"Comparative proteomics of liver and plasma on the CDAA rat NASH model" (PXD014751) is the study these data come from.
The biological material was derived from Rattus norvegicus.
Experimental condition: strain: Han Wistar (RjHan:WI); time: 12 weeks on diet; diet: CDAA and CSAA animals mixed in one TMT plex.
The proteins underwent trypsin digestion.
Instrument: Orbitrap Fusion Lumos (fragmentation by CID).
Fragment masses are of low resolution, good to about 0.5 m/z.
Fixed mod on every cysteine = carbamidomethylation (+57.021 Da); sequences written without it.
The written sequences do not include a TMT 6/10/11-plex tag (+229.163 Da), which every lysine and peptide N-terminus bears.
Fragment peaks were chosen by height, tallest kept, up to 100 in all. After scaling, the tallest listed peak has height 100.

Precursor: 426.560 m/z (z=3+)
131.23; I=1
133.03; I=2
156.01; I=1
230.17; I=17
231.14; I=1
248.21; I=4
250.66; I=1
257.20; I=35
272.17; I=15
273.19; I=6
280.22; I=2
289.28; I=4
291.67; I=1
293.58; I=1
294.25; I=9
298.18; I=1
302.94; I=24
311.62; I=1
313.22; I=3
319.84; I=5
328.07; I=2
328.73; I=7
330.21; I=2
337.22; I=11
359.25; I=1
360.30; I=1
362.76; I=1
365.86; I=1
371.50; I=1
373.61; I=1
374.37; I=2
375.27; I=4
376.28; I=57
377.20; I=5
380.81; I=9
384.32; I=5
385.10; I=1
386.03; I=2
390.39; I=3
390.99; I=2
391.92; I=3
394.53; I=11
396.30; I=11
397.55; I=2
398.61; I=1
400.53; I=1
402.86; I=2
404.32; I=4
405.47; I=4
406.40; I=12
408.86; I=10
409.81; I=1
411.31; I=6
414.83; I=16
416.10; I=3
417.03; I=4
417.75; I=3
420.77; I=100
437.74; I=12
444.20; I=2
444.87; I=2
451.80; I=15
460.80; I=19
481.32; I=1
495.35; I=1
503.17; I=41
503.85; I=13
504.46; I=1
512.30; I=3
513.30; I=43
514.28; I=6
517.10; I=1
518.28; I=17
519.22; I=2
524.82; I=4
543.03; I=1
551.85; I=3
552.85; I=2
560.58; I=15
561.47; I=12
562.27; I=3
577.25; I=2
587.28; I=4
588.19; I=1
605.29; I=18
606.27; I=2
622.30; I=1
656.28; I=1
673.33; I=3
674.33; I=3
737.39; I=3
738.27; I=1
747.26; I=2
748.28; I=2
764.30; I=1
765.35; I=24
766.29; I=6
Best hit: SSNSCHK [confident, 99%]
Formula: C46[13C]8H90N14[15N]2O17S | Monoisotopic mass: 1276.6600 Da | Matched intensity: 52% | Backbone bonds with an ion: 5 of 6 | Source protein: Pro-cathepsin H (Ctsh, P00786) | Organism: Rattus norvegicus | Residues whose order the peaks leave open: S1-S2
Ion assignments: 257.20 = y2^2; 289.28 = a1; 294.25 = b4-18^2; 337.22 = y3^2; 376.28 = y1; 377.20 = y1 13C; 380.81 = y4^2; 404.32 = b2; 420.77 = p-18^3; 437.74 = y5^2; 451.80 = b6^2; 513.30 = y2; 514.28 = y2 13C; 518.28 = b3; 519.22 = b3 13C; 587.28 = b4-18; 588.19 = b4-18 13C; 605.29 = b4; 606.27 = b4 13C; 673.33 = y3; 765.35 = b5; 766.29 = b5 13C